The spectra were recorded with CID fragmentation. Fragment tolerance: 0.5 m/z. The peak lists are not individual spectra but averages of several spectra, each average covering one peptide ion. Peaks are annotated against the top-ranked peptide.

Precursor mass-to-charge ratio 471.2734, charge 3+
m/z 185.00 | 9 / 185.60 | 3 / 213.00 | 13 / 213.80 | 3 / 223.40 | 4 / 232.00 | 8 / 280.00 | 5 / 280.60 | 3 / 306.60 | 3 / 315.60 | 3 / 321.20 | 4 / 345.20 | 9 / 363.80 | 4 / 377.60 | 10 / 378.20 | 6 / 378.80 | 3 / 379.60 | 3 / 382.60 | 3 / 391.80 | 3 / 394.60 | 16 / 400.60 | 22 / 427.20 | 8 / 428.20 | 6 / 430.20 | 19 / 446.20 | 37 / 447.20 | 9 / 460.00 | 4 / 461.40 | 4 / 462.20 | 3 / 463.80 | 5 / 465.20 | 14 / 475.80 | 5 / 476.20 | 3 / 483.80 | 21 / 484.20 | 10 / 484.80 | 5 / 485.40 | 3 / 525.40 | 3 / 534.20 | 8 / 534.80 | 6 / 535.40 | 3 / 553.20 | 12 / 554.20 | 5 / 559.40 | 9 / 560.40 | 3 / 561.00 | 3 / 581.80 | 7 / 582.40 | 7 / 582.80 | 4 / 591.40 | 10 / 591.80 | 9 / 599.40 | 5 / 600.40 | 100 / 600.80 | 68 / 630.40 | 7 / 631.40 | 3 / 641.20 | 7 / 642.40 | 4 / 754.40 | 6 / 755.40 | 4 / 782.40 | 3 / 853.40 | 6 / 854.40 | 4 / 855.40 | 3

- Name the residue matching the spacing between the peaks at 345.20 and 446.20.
  With a residue mass of 101.05, threonine (T) matches the gap of 101.00.

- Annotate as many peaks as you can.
  232.00 y2; 345.20 y3; 446.20 y4; 559.40 y5; 630.40 y6; 315.60 y6²⁺; 430.20 y8²⁺; 600.40 y11²⁺; 213.00 b2; 553.20 b5; 782.40 b7; 853.40 b8; 483.80 b9²⁺; 185.00 a2; 591.80 y11-NH3²⁺ or y11-H2O²⁺; 465.20 prec-H2O³⁺; 447.20 y4 13C; 554.20 b5 13C; 560.40 y5 13C; 631.40 y6 13C; 854.40 b8 13C

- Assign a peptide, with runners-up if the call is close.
  - LVPGWTQAITIGR, probability 0.99

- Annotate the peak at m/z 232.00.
  m/z 232.00 represents y2, namely the last 2 residues (GR), charge 1+.